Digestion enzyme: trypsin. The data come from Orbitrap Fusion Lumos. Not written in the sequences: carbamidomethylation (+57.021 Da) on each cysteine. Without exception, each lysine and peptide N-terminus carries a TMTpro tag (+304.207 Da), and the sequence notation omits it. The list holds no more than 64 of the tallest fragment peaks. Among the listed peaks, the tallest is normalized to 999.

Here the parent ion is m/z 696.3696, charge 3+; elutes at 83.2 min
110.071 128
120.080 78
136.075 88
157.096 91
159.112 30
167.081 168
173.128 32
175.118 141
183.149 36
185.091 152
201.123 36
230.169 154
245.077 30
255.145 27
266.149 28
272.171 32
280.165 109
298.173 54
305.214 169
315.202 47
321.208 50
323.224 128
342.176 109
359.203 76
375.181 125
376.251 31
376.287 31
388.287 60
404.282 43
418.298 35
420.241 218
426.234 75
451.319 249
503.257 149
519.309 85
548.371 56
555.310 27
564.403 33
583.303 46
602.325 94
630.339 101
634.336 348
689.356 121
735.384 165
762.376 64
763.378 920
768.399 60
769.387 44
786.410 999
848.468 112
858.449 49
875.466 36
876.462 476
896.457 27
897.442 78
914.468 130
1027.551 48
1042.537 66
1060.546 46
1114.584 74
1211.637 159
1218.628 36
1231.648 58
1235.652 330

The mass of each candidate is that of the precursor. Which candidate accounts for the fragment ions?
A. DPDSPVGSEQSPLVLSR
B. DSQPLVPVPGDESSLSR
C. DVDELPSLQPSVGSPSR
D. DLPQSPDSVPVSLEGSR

DVDELPSLQPSVGSPSR, listed as C. b and y ions matched: 2 for A, 2 for B, 16 for C and 2 for D.

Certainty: confident
Peak identities: int(VG) (157.10) | int(PS-H2O) (167.08) | int(SL-CO) (173.13) | y1+ (175.12) | int(PS) (185.09) | int(SL) (201.12) | int(DE) (245.08) | int(LPS-H2O) (280.17) | int(LPS) (298.17) | tag ion (305.21) | y3-NH3+ (342.18) | y3+ (359.20) | b1+ (420.24) | int(PSLQ) (426.23) | y5+ (503.26) | b2+ (519.31) | y6+ (602.33) | b3+ (634.34) | y7+ (689.36) | a4+ (735.38) | b4+ (763.38) | y8-H2O+ (768.40) | y8-NH3+ (769.39) | y8+ (786.41) | a5+ (848.47) | b5-H2O+ (858.45) | b5+ (876.46) | y9-H2O+ (896.46) | y9-NH3+ (897.44) | y9+ (914.47) | y10+ (1027.55) | b7-H2O+ (1042.54) | b7+ (1060.55) | y11+ (1114.58) | y12+ (1211.64)